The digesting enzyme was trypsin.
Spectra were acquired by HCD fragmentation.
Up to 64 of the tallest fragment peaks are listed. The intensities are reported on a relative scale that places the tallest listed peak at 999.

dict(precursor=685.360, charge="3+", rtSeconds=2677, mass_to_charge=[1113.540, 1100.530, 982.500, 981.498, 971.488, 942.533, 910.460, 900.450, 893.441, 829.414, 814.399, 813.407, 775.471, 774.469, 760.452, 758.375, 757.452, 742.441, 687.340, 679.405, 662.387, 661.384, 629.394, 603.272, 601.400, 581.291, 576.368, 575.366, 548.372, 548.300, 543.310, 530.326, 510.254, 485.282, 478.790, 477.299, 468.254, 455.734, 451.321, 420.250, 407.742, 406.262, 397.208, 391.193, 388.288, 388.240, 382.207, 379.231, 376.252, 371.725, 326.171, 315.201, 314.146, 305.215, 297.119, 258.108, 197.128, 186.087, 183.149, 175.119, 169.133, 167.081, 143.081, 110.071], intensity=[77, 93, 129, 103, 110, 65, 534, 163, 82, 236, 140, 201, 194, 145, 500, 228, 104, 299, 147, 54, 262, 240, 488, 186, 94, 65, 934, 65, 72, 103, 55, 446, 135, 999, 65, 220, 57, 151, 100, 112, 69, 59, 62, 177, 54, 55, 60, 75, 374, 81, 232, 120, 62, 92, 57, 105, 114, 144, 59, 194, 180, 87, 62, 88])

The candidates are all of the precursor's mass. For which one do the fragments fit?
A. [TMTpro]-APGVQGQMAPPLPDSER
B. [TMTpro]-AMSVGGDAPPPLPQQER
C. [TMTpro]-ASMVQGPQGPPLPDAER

A, that is, [TMTpro]-APGVQGQMAPPLPDSER.

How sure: 99%
Matched peaks:
175.119 → y1
305.215 → cleaved tag
314.146 → internal QGQ
326.171 → internal LPD
376.252 → b1
379.231 → internal APPL
382.207 → internal PGVQ
391.193 → y3
455.734 → y8++
510.254 → internal PLPDS
530.326 → b3
601.400 → a4
603.272 → y5
629.394 → b4
757.452 → b5
813.407 → y7
893.441 → y8-NH3
910.460 → y8
942.533 → b7
981.498 → y9